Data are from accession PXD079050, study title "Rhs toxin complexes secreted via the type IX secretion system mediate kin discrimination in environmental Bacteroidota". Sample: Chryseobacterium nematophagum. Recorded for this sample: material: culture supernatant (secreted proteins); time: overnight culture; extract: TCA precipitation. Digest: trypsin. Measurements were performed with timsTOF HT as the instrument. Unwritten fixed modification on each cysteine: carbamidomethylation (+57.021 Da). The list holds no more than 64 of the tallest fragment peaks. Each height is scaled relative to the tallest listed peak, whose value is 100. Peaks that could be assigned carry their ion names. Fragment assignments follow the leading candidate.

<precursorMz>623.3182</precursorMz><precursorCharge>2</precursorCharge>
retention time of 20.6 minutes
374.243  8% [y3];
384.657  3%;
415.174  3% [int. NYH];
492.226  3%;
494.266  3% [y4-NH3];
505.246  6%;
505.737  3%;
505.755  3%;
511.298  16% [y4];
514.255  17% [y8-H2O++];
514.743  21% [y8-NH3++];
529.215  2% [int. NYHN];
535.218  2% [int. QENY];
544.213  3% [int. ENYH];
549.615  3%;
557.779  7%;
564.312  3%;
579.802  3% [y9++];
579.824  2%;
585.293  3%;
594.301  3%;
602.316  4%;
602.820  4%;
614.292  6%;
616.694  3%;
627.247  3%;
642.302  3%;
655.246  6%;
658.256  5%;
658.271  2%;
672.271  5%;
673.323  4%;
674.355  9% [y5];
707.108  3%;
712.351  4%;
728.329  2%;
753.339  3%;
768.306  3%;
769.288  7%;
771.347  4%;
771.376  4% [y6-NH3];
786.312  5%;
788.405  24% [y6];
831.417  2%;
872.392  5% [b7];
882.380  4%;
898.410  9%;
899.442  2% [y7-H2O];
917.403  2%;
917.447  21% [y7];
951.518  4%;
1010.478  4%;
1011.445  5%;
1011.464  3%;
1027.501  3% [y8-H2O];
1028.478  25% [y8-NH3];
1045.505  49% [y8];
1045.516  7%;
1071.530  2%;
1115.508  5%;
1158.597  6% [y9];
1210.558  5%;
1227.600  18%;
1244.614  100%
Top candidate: SIQENYHNIK - 99%
Monoisotopic mass: 1244.6149 Da | Taxon: Chryseobacterium nematophagum | Neutral mass: 1244.622 Da | Order not shown by the fragments: N8-K10